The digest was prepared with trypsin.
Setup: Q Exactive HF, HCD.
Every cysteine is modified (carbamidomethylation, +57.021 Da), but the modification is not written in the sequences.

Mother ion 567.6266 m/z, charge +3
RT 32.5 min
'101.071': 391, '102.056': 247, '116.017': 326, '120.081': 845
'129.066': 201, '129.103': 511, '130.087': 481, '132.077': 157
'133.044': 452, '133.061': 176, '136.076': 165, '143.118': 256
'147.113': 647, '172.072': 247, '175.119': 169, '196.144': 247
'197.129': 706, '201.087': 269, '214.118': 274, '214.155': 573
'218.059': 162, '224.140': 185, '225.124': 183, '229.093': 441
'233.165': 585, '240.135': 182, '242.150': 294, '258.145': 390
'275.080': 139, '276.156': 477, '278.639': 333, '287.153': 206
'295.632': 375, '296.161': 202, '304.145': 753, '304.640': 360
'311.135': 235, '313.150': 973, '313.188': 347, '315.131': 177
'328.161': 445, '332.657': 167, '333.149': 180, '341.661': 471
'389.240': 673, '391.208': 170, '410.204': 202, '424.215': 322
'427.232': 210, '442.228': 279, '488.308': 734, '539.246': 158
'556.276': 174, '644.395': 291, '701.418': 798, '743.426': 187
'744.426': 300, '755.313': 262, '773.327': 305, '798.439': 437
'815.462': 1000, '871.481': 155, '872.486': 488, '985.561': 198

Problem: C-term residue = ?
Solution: The residue is lysine (K).

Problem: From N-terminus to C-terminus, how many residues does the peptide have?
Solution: 16 residues long.

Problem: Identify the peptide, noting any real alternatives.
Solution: QIAENCGLNGGVVLEK 0.99

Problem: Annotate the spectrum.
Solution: 101.071: a1, 102.056: imm. E, 129.103: y1-H2O, 130.087: y1-NH3, 133.044: imm. C(cam), 147.113: y1, 172.072: internal-NG, 201.087: internal-AE, 214.118: internal-GGV, 214.155: a2, 218.059: internal-CG, 224.140: b2-H2O, 225.124: b2-NH3, 229.093: internal-NGG, 242.150: b2, 258.145: y2-H2O, 275.080: internal-NC, 276.156: y2, 296.161: b3-NH3, 313.188: b3, 315.131: internal-AEN, 328.161: internal-NGGV, 389.240: y3, 424.215: b4-H2O, 442.228: b4, 488.308: y4, 539.246: b5-NH3, 556.276: b5, 644.395: y6, 701.418: y7, 755.313: b7-H2O, 773.327: b7, 798.439: y8-NH3, 815.462: y8, 985.561: y10

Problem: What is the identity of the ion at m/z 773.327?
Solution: The peak at m/z 773.327 is assigned to b7, which represents the first 7 residues (QIAENCG), charge 1+.